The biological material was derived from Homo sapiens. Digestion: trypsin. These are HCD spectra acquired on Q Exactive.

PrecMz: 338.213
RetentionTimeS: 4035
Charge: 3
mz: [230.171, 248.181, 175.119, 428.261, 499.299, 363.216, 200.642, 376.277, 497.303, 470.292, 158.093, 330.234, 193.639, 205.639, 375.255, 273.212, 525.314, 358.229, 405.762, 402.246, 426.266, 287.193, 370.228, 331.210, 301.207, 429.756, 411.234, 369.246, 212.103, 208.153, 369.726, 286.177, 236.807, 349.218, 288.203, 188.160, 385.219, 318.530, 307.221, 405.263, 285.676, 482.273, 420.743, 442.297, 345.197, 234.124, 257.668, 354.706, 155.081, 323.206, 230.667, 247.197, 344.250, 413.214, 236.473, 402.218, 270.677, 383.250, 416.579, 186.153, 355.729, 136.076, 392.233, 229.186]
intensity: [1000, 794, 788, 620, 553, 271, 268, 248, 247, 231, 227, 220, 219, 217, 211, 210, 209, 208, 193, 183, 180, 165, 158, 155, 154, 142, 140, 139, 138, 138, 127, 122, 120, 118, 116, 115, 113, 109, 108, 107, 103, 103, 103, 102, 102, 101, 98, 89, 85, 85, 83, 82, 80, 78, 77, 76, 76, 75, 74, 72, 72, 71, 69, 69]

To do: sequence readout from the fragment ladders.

Neutral mass 1011.617 Da (precursor m/z 338.213, 3+).

The y ladder begins at 19.018 (water plus a proton) and is read from the C-terminus:
y1 175.119: +156.101 = R
y2 288.203: +113.084 = L/I
y3 402.246: +114.043 = N
y4 499.299: +97.053 = P
Taking the last y ion from MH+ leaves 513.33 = a mass that would fit Q + R, after taking off the terminal +229.16

Take a proton (1.007) as the start and read the b series from the N-terminus:
b1 287.193: +286.186 = G with the terminal +229.16
b2 358.229: +71.036 = A

Between the cleavages of b 358.229 and y 499.299, by the precursor mass: 156.10 = R

This spectrum was matched to (tmt)-GARPNIR, which has a computed mass of 1011.614 Da. Telling L from I takes more than these masses.

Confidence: 0.99
Peak labels:
y1	175.119
y2	288.203
y3	402.246
y4	499.299
b1	287.193
b2	358.229
b3++	257.668
b5++	363.216
y1-NH3	158.093
y3-NH3	385.219
y4-NH3	482.273
b3-NH3	497.303
b5-NH3++	354.706
a2	330.234
cleaved tag	230.171